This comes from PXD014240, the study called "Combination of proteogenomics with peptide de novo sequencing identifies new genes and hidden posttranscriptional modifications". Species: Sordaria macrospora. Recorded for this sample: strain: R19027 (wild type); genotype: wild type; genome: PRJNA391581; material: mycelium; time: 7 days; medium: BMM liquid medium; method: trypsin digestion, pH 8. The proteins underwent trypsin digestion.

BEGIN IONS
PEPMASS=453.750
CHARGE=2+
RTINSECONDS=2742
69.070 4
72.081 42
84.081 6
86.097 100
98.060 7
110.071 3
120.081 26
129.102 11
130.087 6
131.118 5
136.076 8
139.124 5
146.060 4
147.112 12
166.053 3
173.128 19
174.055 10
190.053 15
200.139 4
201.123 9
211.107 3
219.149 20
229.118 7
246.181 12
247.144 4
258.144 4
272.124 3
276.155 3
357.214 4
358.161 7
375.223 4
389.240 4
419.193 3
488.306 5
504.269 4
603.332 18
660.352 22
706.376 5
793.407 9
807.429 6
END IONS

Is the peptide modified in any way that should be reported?
The answer is no.

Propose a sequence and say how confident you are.
VFGVDLEK
Probability: 0.99

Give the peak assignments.
imm. V = 72.081, imm. K-NH3 = 84.081, imm. L/I = 86.097, imm. F = 120.081, y1-H2O = 129.102, y1-NH3 = 130.087, y1 = 147.112, int. DL-CO = 201.123, a2 = 219.149, int. DL = 229.118, b2 = 247.144, y2-H2O = 258.144, int. GVD = 272.124, y2 = 276.155, int. DLE = 358.161, y3 = 389.240, int. FGVD = 419.193, y4 = 504.269, y5 = 603.332, y6 = 660.352, y7 = 807.429